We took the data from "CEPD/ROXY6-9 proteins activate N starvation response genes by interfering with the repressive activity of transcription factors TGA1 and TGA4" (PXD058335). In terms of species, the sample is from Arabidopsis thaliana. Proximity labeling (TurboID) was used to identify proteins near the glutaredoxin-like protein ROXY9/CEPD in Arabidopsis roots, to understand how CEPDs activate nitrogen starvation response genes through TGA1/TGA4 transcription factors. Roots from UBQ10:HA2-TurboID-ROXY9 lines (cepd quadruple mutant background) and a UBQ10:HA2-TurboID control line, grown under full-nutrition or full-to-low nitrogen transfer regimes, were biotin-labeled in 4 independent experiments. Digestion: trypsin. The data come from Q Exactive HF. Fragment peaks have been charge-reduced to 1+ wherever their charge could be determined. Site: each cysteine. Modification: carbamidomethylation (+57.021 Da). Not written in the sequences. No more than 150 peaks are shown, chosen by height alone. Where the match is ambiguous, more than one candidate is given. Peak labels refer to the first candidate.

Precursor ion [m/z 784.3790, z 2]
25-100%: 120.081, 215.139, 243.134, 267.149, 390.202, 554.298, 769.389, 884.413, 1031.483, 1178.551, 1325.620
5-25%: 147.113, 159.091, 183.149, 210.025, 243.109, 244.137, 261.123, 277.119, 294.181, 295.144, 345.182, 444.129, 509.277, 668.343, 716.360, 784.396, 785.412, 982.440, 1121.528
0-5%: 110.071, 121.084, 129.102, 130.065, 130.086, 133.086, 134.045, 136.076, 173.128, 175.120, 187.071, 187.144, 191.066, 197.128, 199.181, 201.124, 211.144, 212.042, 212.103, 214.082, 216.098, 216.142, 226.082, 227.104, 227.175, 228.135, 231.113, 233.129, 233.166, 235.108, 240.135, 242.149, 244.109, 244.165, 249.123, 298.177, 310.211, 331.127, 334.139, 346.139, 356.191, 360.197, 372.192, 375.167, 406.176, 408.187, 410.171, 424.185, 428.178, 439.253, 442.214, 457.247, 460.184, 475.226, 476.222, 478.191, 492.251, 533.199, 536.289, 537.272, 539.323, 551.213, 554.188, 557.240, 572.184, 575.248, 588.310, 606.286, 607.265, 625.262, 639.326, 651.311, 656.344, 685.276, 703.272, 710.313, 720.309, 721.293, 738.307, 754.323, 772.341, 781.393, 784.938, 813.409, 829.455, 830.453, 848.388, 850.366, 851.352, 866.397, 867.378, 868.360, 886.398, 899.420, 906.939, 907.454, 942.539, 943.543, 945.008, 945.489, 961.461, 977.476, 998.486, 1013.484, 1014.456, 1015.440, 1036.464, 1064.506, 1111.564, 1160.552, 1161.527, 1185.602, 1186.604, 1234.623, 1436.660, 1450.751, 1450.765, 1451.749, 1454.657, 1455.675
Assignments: y_1 = 147.113, y_2 = 294.181, y_3 = 457.247, y_4 = 554.298, y_5 = 668.343, y_6 = 769.389, y_7 = 884.413, y_8 = 1031.483, y_9 = 1178.551, y_10 = 1325.620, y_11 = 1454.657, b_2 = 243.134, b_3 = 390.202, b_4 = 537.272, b_8 = 1014.456, y_1-H2O = 129.102, y_1-NH3 = 130.086, y_4-H2O = 536.289, y_5-NH3 = 651.311, y_7-H2O = 866.397, y_9-H2O = 1160.552, y_9-NH3 = 1161.527, y_11-H2O = 1436.660, b_3-H2O = 372.192, a_2 = 215.139, a_4 = 509.277, internal-NP = 212.103, internal-TN = 216.098, internal-PY-CO = 233.129, internal-EF-CO = 249.123, internal-PY = 261.123, internal-FF-CO = 267.149, internal-EF = 277.119, internal-FF = 295.144, internal-DTN = 331.127, internal-NPY = 375.167, internal-EFF-H2O = 406.176, internal-FFD = 410.171, internal-EFF = 424.185, internal-DTNP = 428.178, internal-FFF = 442.214, internal-FDTN = 478.191, internal-FFFD = 557.240, imm(F) = 120.081, imm(Y) = 136.076, imm(F) isotope = 121.084, a_2 isotope = 216.142, b_2 isotope = 244.137
Hits:
* LEFFFDTNPYFK: 99%
Mods: none
Formula: C79H102N14O20
Mass error: +2.5 ppm
Intensity explained: 74%
Cleavages seen: 11 of 11
Order not shown by the fragments: none